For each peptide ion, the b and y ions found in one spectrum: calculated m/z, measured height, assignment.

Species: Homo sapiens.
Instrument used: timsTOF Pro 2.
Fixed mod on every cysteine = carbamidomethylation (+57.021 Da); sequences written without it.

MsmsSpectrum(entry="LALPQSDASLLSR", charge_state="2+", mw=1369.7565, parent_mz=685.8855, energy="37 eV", mzs=np.array([375.235, 646.388, 848.447, 976.506, 996.536, 1073.559]), intensities=np.array([60, 68, 91, 77, 53, 100]), ion=["y_3", "y_6", "y_8", "y_9", "b_10", "y_10"])

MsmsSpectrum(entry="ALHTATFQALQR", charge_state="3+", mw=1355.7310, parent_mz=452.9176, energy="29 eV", mzs=np.array([303.178, 322.187, 416.262, 487.299, 595.320, 615.357]), intensities=np.array([38, 100, 51, 36, 24, 6]), ion=["y_2", "b_3", "y_3", "y_4", "b_6", "y_5"])

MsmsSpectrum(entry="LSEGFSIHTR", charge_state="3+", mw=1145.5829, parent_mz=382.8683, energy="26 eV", mzs=np.array([276.167, 409.219, 413.226, 436.219, 473.741, 517.257, 526.310, 613.342, 760.410, 817.432, 946.474]), intensities=np.array([61, 43, 36, 3, 9, 38, 24, 53, 26, 100, 18]), ion=["y_2", "y_7 2+", "y_3", "b_8 2+", "y_8 2+", "y_9 2+", "y_4", "y_5", "y_6", "y_7", "y_8"])

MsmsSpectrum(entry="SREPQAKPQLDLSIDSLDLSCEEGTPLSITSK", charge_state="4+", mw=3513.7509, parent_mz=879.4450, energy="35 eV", mzs=np.array([335.193, 373.183, 373.226, 399.217, 448.277, 535.309, 625.828, 648.393, 661.319, 682.370, 704.835, 725.886, 745.445, 782.428, 797.426, 846.493, 875.432, 883.458, 894.479, 903.515, 940.000, 997.513, 1032.557, 1054.055, 1097.571, 1161.600, 1177.586, 1242.108, 1321.630, 1385.664]), intensities=np.array([95, 46, 77, 49, 42, 42, 46, 24, 89, 52, 52, 47, 98, 57, 33, 51, 86, 64, 48, 56, 41, 100, 52, 65, 32, 29, 29, 82, 34, 45]), ion=["y_3", "b_3", "y_7 2+", "b_7 2+", "y_4", "y_5", "b_11 2+", "y_6", "y_12 2+", "b_12 2+", "y_13 2+", "b_13 2+", "y_7", "b_14 2+", "b_7", "y_8", "y_16 2+", "b_16 2+", "b_8", "y_9", "b_17 2+", "b_18 2+", "y_10", "b_19 2+", "b_20 2+", "y_11", "b_21 2+", "b_22 2+", "y_12", "b_25 2+"])

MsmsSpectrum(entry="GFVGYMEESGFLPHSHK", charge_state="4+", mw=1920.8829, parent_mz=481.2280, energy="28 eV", mzs=np.array([361.187, 371.204, 508.263, 524.250, 605.315, 634.307, 655.291, 718.399, 922.489, 1009.521, 1551.694]), intensities=np.array([76, 58, 69, 86, 86, 100, 74, 75, 42, 37, 9]), ion=["b_4", "y_3", "y_4", "b_5", "y_5", "y_11 2+", "b_6", "y_6", "y_8", "y_9", "b_14"])

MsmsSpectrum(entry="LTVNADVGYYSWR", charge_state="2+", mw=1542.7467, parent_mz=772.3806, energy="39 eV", mzs=np.array([314.207, 361.198, 428.250, 448.230, 499.287, 611.294, 614.314, 713.383, 770.404, 774.357, 831.378, 930.447, 933.468, 1045.474, 1116.511, 1183.563, 1230.554, 1329.622, 1430.670]), intensities=np.array([12, 17, 20, 13, 11, 22, 37, 9, 11, 10, 100, 24, 19, 46, 17, 5, 21, 7, 4]), ion=["b_3", "y_2", "b_4", "y_3", "b_5", "y_4", "b_6", "b_7", "b_8", "y_5", "y_6", "y_7", "b_9", "y_8", "y_9", "b_11", "y_10", "y_11", "y_12"])

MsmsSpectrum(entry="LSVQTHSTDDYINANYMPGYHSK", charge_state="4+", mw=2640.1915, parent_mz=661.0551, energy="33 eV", mzs=np.array([534.267, 542.749, 624.281, 680.823, 688.341, 819.382, 982.445, 1084.491, 1096.488, 1247.554, 1360.638]), intensities=np.array([52, 100, 63, 60, 58, 79, 77, 41, 42, 62, 19]), ion=["y_4", "b_10 2+", "b_11 2+", "b_12 2+", "y_6", "y_7", "y_8", "b_10", "y_9", "b_11", "b_12"])